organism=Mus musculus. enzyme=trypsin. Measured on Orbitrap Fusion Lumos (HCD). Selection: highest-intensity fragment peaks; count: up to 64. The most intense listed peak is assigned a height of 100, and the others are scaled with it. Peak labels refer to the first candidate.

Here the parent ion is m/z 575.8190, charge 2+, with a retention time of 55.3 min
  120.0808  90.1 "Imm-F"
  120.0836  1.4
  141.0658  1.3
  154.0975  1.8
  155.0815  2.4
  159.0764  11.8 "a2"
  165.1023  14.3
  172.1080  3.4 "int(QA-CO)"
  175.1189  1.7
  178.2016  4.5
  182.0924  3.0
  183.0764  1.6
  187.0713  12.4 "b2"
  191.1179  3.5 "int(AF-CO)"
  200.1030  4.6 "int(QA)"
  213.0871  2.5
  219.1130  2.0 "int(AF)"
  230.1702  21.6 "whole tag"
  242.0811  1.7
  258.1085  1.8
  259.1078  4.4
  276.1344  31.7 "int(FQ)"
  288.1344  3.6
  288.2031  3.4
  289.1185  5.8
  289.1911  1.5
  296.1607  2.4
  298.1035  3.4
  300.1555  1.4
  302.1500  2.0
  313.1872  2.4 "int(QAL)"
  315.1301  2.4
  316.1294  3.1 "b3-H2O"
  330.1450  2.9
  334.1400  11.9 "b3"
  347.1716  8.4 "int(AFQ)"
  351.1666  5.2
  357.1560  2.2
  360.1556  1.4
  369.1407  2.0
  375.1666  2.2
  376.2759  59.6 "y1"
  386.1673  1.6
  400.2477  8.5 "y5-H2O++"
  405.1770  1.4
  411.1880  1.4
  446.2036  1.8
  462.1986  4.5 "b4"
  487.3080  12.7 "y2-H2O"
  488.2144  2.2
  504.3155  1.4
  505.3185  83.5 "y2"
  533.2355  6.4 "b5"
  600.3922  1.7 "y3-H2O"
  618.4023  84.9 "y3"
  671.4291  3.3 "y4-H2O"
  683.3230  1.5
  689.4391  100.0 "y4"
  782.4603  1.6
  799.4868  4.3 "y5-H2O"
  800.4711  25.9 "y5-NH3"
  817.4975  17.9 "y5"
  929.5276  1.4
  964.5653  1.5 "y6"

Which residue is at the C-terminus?
K, that is, lysine.

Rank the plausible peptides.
{"DAFQALEK[TMT6plex]": "99%"}

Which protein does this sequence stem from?
Twinfilin-1 (Twf1, Q91YR1), residues 185 to 192.

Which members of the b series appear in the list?
b2, b3, b4 and b5.

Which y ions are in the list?
y1, y2, y3, y4, y5 and y6.